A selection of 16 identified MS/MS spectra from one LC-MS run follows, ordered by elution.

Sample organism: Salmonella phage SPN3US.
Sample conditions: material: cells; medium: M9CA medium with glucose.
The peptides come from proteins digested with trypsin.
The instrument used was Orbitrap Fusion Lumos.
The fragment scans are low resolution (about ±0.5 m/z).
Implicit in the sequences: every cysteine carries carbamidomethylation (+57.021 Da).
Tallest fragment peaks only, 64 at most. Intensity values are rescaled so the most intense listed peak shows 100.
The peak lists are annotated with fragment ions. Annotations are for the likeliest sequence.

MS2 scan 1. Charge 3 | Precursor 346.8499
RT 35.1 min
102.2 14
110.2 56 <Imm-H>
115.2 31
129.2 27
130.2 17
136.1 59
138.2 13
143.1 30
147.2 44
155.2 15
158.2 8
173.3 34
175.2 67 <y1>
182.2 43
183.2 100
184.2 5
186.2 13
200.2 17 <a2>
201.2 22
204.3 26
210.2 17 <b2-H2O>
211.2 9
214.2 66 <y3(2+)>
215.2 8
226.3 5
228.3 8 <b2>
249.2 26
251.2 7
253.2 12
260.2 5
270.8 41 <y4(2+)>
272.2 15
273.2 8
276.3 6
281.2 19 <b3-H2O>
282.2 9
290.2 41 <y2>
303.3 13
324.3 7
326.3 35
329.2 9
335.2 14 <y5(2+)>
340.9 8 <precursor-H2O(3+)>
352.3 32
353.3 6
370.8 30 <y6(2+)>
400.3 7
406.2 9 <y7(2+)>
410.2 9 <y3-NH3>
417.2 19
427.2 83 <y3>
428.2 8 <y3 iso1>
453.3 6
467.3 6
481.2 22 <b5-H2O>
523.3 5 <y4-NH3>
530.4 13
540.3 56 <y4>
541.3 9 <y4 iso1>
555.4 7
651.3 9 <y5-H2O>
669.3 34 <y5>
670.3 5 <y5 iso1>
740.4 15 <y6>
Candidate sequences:
#1 QVAAELHDR (prob. 0.99)

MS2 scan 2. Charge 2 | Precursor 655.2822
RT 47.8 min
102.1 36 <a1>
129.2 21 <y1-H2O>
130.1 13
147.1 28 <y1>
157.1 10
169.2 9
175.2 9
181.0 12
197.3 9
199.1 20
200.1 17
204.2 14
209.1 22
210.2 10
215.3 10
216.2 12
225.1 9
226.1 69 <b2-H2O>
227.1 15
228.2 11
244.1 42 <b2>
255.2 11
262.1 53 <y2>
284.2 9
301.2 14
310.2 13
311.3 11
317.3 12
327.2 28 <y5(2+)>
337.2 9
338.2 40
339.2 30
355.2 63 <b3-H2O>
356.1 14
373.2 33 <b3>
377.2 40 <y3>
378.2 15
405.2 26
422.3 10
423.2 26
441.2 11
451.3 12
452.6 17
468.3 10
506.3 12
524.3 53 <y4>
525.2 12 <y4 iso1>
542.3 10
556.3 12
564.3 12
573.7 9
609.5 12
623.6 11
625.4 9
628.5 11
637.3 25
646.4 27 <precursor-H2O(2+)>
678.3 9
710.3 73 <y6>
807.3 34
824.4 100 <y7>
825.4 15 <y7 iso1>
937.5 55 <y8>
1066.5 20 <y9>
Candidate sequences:
#1 ENELNGEFDDK (prob. 0.99)

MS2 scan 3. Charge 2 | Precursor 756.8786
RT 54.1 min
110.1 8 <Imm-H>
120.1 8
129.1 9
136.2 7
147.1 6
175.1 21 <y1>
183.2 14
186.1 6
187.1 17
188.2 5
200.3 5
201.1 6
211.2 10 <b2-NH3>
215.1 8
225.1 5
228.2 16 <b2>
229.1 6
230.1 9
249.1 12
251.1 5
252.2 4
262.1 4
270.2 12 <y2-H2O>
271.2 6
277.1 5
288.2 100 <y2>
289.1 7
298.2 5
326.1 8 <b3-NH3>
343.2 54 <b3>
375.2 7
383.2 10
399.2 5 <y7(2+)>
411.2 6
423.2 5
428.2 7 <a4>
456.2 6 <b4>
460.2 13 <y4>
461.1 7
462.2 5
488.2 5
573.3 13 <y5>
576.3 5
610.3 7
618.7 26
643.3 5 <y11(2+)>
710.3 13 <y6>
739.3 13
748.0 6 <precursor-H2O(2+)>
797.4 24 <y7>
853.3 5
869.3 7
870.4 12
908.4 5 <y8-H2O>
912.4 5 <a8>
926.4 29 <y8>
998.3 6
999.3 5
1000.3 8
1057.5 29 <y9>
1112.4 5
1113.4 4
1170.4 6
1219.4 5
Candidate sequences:
#1 LNDLMESHIGDIR (prob. 0.99)

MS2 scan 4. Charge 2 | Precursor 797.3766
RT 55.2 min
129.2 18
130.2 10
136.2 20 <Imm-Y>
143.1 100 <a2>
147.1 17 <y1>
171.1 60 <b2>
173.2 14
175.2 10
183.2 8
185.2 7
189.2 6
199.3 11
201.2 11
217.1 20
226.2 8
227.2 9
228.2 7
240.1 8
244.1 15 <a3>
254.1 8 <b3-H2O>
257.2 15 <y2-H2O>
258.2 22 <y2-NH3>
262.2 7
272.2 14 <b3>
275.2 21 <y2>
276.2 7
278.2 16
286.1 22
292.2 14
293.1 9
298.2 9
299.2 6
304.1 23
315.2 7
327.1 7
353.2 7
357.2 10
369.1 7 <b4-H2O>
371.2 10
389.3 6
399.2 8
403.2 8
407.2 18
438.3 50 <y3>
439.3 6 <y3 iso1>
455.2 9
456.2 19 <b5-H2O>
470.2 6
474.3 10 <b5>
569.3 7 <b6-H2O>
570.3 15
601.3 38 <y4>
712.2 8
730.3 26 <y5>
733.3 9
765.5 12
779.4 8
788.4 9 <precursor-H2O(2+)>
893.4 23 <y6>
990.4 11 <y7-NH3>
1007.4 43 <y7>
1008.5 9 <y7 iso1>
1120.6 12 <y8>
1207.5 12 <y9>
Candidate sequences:
#1 AVTDSINYEYYQK (prob. 0.99)

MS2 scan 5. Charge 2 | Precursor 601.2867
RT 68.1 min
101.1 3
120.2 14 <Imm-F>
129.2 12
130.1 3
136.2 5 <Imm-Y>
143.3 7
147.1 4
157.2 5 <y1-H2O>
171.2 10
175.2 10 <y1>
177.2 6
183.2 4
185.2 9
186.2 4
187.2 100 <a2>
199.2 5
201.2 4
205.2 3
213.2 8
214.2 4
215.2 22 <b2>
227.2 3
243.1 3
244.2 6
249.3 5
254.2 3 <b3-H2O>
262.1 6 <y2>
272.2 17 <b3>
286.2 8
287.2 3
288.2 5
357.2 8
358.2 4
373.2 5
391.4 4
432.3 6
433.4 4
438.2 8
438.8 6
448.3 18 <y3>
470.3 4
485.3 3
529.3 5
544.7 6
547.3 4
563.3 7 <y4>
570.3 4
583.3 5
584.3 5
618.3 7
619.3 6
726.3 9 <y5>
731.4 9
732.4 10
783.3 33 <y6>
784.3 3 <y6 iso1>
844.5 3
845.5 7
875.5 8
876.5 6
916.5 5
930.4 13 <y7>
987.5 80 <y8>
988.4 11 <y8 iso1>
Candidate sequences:
#1 TLGFGYDWSR (prob. 0.99)

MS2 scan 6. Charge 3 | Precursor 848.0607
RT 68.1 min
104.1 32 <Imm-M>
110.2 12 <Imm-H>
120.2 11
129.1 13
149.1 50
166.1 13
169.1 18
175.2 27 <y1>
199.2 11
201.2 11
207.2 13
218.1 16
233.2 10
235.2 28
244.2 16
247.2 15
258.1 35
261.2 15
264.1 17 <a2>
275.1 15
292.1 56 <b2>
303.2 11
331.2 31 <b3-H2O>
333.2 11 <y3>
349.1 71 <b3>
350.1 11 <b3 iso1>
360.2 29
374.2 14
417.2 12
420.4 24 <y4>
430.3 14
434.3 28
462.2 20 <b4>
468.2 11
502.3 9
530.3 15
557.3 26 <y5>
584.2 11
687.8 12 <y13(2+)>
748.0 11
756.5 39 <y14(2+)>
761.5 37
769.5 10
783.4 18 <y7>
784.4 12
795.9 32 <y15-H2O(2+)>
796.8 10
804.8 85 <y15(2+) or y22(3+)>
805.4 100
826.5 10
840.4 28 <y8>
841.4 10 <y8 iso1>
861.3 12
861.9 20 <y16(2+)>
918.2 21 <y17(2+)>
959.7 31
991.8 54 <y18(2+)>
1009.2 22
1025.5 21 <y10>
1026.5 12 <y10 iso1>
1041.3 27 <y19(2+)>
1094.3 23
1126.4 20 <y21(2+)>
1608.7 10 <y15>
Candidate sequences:
#1 MCGLVM[+15.9949]LLPHGYEGQGPEHSSAR (prob. 0.99)

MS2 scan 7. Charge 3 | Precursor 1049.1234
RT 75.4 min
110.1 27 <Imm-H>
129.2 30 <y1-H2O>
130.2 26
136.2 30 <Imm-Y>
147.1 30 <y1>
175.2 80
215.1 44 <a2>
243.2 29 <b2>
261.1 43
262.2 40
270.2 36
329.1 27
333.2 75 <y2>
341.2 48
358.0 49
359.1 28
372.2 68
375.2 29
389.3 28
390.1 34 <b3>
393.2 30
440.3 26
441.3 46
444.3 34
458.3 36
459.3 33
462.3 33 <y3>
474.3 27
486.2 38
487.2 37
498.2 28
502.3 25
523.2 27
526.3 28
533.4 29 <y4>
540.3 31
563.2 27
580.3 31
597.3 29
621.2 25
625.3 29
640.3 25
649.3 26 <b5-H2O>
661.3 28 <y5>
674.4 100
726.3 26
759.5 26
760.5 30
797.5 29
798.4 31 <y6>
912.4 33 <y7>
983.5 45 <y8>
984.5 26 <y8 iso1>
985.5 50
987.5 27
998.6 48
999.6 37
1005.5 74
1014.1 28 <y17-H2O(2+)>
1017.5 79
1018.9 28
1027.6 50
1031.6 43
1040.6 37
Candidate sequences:
#1 ELM[+15.9949]NYDFTAQM[+15.9949]EDSLDQVANHQAEWK (prob. 0.90)

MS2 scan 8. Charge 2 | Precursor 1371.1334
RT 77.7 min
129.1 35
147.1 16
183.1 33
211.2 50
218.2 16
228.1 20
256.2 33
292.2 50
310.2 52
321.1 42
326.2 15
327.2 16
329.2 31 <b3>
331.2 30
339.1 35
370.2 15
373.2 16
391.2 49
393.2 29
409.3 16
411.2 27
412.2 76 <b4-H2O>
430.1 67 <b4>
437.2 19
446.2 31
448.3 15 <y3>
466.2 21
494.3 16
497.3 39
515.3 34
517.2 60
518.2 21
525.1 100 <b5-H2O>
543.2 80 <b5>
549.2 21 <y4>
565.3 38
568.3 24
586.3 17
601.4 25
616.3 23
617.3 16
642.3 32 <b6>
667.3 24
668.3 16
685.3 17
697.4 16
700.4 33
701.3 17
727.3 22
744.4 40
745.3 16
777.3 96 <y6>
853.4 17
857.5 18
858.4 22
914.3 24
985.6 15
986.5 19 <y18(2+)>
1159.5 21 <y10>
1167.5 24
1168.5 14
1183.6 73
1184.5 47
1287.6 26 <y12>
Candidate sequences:
#1 [-17.0265]-QGCTIVQPLDMEVGAGTSHPMTCLR (prob. 0.90)

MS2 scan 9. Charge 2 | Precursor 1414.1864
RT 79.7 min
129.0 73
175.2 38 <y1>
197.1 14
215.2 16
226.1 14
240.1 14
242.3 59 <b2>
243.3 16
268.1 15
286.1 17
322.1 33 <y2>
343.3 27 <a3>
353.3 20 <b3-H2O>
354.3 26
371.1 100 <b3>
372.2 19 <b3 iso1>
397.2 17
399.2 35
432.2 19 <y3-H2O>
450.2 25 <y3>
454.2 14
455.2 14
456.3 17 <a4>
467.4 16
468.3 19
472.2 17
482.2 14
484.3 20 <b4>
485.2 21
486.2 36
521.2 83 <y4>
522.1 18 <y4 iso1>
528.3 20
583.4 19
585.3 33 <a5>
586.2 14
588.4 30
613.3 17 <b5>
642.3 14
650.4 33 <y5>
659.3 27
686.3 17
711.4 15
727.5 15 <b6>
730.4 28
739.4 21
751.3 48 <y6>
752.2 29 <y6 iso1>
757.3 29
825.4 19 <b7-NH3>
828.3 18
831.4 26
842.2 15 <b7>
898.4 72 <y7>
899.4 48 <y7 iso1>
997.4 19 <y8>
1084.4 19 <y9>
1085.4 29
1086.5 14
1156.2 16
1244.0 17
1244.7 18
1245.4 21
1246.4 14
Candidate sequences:
#1 LKEIENDLAESQNVCSVFTEAQFR (prob. 0.99)

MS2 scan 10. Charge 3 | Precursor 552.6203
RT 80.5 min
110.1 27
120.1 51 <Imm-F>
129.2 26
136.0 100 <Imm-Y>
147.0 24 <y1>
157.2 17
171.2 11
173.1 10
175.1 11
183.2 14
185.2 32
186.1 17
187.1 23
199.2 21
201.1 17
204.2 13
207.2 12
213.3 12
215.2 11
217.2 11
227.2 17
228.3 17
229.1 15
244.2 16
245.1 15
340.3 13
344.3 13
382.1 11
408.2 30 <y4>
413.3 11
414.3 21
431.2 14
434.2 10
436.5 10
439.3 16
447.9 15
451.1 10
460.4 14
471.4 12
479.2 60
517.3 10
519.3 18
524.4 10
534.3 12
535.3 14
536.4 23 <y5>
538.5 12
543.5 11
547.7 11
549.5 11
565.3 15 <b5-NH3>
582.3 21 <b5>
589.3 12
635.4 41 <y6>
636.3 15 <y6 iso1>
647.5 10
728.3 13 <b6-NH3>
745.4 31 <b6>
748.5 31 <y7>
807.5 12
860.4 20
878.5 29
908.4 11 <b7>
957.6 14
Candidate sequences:
#1 NPLEQYYLVQGGFK (prob. 0.98)

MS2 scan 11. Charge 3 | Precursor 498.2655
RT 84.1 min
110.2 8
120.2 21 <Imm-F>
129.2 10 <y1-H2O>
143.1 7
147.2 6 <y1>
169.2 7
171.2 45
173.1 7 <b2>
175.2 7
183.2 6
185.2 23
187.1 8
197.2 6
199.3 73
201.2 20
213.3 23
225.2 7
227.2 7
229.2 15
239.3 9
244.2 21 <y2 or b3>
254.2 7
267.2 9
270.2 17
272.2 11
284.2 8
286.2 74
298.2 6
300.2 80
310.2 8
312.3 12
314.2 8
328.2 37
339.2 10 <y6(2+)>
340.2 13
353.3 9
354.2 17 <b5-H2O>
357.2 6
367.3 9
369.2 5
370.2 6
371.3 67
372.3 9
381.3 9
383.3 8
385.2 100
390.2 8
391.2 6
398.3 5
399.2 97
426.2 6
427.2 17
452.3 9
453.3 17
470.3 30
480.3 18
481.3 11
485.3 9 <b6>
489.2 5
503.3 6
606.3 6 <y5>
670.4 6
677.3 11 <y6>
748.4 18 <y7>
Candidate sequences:
#1 DGAAGIFLAANTFPK (prob. 0.90)

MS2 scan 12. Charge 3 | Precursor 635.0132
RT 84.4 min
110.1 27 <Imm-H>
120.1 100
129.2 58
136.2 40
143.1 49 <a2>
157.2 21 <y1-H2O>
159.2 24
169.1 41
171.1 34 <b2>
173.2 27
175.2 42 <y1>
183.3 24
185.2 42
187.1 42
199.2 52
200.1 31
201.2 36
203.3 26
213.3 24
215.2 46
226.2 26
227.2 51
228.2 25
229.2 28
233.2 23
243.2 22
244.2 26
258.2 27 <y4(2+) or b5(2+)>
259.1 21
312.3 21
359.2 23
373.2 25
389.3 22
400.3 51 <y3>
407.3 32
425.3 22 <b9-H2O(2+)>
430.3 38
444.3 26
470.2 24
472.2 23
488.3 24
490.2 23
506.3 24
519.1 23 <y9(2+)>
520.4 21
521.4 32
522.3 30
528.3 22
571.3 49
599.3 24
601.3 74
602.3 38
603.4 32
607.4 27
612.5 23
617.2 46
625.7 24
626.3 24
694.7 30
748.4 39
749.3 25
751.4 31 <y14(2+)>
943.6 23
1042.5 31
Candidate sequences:
#1 AVACLGPVVHALLSDPQR (prob. 0.90)

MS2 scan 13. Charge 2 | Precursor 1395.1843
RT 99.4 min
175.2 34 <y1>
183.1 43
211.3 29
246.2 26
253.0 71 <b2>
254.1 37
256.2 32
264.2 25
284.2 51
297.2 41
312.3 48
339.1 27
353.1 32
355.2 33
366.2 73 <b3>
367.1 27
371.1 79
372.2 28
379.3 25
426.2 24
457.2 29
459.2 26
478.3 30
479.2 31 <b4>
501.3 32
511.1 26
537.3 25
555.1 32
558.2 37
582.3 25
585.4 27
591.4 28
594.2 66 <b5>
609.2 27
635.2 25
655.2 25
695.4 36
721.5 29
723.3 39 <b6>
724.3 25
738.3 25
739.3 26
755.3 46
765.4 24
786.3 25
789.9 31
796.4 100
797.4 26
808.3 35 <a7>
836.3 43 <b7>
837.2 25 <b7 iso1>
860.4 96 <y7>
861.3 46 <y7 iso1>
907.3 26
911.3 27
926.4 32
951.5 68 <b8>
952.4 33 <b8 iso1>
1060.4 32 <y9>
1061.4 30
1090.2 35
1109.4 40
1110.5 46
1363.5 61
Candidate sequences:
#1 DHLLDELDHNWEVLAEPIQTVM[+15.9949]R (prob. 0.90)

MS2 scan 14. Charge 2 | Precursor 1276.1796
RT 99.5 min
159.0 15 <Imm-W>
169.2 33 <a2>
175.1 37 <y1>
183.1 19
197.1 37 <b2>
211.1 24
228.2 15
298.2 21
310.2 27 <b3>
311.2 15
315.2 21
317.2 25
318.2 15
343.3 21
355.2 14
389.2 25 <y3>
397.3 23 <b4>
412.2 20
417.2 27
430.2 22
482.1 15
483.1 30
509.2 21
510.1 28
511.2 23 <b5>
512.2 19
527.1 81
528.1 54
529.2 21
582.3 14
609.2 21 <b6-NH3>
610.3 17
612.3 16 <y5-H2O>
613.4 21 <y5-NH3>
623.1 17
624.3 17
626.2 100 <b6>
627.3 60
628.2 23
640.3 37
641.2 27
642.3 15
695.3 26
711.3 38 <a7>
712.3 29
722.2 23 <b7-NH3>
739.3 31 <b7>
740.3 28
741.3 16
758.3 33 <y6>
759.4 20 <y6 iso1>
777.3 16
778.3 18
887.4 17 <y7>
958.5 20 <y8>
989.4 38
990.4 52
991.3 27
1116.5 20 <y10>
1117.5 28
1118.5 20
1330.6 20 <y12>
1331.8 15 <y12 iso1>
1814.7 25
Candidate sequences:
#1 VPLSNDIPAWQTLSAAEQQLTIR (prob. 0.99)

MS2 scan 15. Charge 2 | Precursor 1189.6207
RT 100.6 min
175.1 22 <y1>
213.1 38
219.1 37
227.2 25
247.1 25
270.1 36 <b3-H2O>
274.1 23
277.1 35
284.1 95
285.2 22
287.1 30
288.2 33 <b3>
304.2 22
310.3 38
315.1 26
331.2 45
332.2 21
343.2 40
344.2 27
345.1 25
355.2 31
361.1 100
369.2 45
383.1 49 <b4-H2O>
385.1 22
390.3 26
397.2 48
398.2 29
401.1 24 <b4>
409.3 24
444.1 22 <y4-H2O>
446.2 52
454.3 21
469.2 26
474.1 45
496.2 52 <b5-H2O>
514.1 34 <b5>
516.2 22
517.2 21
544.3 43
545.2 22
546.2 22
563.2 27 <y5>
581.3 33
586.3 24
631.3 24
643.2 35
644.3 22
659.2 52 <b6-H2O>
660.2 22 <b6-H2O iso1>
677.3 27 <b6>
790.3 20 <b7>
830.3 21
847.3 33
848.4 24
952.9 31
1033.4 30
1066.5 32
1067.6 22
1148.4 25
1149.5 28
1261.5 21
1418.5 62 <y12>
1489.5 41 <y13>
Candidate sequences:
#1 EGTILYIVAPESENWLTLSSR (prob. 0.90)

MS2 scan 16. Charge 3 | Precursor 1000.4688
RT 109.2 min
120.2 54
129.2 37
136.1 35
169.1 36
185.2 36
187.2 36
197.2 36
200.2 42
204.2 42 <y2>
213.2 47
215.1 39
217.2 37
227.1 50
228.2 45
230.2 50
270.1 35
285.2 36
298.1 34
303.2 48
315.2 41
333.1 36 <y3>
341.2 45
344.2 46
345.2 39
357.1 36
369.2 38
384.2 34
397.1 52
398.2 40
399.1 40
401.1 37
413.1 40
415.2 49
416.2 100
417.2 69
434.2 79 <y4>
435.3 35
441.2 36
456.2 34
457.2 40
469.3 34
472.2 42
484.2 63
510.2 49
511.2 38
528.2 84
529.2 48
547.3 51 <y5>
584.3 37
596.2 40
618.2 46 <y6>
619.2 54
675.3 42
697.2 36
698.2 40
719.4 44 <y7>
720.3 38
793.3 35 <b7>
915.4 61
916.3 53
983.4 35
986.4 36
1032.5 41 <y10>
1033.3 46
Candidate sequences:
#1 ADNTMFIGNDPVTDDTM[+15.9949]IAELTALTEGK (prob. 0.85)
#2 ADNTM[+15.9949]FIGNDPVTDDTMIAELTALTEGK (prob. 0.05)
Positional isomers that this scan does not fully resolve.